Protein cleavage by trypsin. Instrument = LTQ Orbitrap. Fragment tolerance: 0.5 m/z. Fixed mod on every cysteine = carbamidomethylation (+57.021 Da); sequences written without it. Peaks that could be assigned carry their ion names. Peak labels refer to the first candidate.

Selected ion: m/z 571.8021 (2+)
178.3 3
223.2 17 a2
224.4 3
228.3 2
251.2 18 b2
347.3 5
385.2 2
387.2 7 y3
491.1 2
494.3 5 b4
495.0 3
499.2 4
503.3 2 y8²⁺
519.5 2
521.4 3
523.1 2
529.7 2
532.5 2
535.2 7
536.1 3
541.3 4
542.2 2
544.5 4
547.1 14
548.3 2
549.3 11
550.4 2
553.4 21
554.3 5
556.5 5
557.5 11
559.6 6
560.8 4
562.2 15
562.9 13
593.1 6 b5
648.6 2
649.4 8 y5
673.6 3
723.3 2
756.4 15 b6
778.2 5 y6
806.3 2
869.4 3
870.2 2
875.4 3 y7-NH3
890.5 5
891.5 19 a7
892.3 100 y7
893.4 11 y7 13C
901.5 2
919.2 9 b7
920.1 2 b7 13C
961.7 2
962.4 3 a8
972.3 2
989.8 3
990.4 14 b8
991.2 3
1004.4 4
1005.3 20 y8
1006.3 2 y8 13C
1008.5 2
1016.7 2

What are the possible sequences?
* HINEVYYAK[+6.0201] (almost certain)